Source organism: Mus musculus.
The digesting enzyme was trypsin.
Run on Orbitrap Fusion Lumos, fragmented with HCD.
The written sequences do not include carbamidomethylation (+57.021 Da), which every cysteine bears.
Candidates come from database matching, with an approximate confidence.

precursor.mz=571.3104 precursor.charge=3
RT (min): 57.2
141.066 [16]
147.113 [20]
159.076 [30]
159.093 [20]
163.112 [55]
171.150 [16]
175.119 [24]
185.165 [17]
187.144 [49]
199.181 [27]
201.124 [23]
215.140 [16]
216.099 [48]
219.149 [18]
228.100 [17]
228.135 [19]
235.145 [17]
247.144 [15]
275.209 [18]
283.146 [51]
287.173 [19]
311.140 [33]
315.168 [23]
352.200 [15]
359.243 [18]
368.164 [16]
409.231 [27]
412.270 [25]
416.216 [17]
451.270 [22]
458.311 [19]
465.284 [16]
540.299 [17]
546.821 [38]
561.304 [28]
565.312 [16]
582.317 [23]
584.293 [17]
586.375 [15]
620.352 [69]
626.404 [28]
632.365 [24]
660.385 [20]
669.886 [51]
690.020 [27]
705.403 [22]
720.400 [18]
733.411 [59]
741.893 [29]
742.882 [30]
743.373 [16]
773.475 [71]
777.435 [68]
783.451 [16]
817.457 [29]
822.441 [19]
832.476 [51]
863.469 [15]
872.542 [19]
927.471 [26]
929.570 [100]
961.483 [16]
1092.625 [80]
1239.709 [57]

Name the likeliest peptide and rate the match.
* GTSGAVFYGVFTLHKK, probability 99%

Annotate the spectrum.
{"y8": 929.570, "y9": 1092.625, "y6": 773.475, "y10^2": 620.352, "y14^2": 777.435, "y10": 1239.709, "int. FY-CO": 283.146, "y11^2": 669.886, "int. TL-CO": 187.144, "int. SGA": 216.099, "y9^2": 546.821, "int. FY": 311.140, "b2": 159.076, "y5": 626.404, "y3": 412.270, "int. SGAV": 315.168, "y12^2": 705.403, "y1": 147.113, "int. GAV": 228.135, "y7": 872.542, "int. VF-CO": 219.149, "y2": 275.209, "b3-H2O": 228.100, "y8^2": 465.284, "b2-H2O": 141.066, "int. TL": 215.140, "int. FYG": 368.164, "prec-H2O^3": 565.312, "int. VF": 247.144, "int. TLH": 352.200}